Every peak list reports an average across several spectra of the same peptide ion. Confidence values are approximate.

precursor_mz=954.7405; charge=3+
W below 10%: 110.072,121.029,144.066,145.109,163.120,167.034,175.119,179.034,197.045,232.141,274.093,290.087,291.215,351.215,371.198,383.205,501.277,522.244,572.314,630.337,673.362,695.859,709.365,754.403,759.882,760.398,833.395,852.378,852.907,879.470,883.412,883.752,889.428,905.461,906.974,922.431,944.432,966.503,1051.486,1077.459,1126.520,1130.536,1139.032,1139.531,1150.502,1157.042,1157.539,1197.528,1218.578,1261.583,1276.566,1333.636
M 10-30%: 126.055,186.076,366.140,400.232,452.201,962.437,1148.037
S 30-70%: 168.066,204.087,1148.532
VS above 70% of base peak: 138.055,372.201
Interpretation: (itraq4)-SGT(ph)PPRPGS(ph)VTNMQADEC(cam)TATPQR
Confidence: likely, 80%
Also possible: (itraq4)-SGT(ph)PPRPGSVT(ph)NMQADEC(cam)TATPQR [unlikely, 10%]
The fragments leave the site open.
From protein: Serine/arginine repetitive matrix protein 2 (Srrm2, Q8BTI8); Taxon: Mus musculus
Assignments under the best match:
145.109  whole tag
175.119  y1
232.141  b1
351.215  int PPR
371.198  int TATP
372.201  b3-H3PO4
383.205  y3-NH3
400.232  y3
501.277  y4
522.244  b9-H3PO4²⁺
572.314  y5
673.362  y6
833.395  y7
852.378  y15-H2O²⁺
944.432  y8-H2O
962.437  y8
1077.459  y9
1148.037  y21-H3PO4²⁺
1148.532  y21-H3PO4²⁺+i
1276.566  y11

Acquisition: Origin (species): Mus musculus. The method of fragmentation was HCD.